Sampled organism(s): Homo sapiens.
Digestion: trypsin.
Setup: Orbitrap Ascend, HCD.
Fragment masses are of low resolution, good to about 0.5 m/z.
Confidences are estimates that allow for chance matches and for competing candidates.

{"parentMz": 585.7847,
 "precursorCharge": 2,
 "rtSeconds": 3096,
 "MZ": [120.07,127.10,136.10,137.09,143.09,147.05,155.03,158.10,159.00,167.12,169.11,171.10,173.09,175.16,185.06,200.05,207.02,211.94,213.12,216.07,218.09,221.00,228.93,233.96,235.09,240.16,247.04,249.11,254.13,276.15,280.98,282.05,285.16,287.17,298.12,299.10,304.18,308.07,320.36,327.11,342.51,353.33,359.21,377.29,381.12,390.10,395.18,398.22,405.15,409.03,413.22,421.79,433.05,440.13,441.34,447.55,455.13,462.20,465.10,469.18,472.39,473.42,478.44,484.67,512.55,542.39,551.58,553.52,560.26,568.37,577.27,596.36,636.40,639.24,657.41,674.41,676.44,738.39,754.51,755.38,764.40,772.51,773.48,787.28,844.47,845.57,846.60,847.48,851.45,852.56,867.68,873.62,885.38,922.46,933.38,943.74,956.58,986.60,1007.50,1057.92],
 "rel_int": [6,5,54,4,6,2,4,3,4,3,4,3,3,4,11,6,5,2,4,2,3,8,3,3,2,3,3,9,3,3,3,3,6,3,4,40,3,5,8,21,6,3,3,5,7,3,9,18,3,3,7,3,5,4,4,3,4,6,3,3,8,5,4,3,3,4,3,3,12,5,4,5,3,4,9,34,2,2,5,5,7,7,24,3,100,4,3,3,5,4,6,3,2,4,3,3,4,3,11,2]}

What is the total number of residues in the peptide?
9 residues in total.

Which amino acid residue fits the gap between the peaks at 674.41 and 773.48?
A difference of 99.07 is observed; it matches valine (V), residue mass 99.07.

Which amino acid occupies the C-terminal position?
Arginine, symbol R.

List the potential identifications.
YYAVNFPMR(+10)
Reliability: 0.99
Lower-ranked matches: none

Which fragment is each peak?
ion	m/z
F immonium	120.07
y1-H2O+	167.12
y1+	185.06
y2-H2O+	298.12
a2+	299.10
b2+	327.11
y3-H2O+	395.18
b3+	398.22
y3+	413.22
y4+	560.26
y5-NH3+	657.41
y5+	674.41
y6+	773.48
y7+	844.47
y7+ iso1	845.57
y8+	1007.50